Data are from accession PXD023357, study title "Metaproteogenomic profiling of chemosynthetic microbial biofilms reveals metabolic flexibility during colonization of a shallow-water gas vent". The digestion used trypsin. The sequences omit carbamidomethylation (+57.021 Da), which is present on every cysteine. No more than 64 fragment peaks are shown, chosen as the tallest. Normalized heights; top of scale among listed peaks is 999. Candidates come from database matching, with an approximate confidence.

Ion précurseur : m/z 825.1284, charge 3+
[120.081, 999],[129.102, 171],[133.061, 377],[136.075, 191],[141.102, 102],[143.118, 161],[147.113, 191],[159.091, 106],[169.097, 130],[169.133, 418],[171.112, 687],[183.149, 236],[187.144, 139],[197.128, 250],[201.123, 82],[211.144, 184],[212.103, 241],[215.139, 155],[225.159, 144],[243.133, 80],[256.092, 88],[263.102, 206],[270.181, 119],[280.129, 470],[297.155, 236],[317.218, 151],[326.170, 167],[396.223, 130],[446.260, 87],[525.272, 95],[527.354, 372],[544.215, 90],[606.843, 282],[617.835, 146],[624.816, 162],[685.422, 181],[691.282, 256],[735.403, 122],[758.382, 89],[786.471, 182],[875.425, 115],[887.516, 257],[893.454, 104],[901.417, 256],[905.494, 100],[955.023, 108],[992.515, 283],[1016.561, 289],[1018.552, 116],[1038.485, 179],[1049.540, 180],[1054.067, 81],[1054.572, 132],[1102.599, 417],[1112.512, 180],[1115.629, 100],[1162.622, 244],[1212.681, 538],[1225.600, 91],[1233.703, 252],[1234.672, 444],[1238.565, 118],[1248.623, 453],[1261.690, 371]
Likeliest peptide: not identified